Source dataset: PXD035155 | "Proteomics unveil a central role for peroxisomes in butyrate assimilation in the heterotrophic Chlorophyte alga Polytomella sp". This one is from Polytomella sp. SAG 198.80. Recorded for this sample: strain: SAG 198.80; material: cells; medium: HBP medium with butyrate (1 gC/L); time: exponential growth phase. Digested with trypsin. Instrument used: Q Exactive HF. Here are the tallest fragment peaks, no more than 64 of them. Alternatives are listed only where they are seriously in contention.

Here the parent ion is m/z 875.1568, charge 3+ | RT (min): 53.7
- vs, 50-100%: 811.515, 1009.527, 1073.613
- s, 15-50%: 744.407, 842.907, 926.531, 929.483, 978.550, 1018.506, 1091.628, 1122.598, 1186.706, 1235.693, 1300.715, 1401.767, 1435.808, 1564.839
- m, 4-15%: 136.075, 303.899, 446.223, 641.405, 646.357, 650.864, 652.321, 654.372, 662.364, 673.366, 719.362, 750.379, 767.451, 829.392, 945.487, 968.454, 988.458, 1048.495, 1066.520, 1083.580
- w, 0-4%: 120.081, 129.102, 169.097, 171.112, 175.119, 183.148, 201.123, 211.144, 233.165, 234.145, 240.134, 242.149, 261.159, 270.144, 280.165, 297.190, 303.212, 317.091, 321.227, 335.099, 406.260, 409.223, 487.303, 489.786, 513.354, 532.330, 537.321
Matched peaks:
120.08 → imm F
129.10 → y1-H2O
171.11 → int LG
183.15 → int PL-CO
201.12 → int LS
211.14 → int PL
242.15 → int IQ
261.16 → int IF
321.23 → b3-H2O
406.26 → y7^2+
489.79 → b10^2+
513.35 → y4
537.32 → b11-H2O^2+
641.41 → y5
650.86 → y11^2+
654.37 → b6
662.36 → b13^2+
767.45 → b7
811.52 → y7
926.53 → y8
978.55 → b10
1073.61 → y9
1091.63 → b11
1186.71 → y10
1300.72 → y11
1401.77 → y12
Assignment: KPLSVELGPGIMTNIFDGIQRPLK
Match confidence: 0.90
Mods: none | Theoretical neutral mass: 2622.4567 Da | Mass error: -3.1 ppm | Intensity explained: 48% | Backbone bonds with an ion: 12 of 23 | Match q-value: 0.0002 | Stretches of unproven order: K1-E6, G8-G10, G18-I19, R21-K24